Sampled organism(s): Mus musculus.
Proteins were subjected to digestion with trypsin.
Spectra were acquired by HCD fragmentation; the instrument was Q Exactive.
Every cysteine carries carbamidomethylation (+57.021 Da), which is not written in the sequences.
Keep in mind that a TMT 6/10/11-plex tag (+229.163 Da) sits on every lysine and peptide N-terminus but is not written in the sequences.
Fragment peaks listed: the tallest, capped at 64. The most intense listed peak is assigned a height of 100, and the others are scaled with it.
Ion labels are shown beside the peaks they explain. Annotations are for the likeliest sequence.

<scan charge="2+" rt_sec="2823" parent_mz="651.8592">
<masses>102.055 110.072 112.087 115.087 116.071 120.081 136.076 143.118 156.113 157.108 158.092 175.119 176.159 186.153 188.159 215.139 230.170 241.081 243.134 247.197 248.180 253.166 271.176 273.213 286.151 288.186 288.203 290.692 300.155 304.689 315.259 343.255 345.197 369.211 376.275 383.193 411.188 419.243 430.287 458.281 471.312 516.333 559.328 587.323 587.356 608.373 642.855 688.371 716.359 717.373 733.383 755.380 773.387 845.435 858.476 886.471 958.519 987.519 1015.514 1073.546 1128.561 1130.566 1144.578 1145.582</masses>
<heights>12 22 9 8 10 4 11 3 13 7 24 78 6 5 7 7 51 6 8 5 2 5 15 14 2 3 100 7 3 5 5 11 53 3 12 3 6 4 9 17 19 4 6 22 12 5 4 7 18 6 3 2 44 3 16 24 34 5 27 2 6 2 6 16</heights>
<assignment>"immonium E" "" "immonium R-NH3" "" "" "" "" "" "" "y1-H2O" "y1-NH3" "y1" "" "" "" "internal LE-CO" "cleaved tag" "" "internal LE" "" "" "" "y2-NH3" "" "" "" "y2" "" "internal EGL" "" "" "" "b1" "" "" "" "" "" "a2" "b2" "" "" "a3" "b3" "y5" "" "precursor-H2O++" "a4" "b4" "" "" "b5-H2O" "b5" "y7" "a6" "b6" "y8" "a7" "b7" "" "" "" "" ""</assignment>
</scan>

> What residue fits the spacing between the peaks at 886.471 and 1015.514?
Measured gap 129.043 versus residue mass 129.043: a match to glutamate (E).

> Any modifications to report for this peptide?
None to report.

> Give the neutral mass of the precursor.
Computed: 1301.704 Da. Method: (m/z − 1.00728) × 2.

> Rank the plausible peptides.
DLEEGLELR - confident

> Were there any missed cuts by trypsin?
Missed cleavages: none.

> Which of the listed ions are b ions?
b1, b2, b3, b4, b5, b6 and b7.

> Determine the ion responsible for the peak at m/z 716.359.
m/z 716.359 is identified as b4, representing the first 4 residues (DLEE), charge 1+.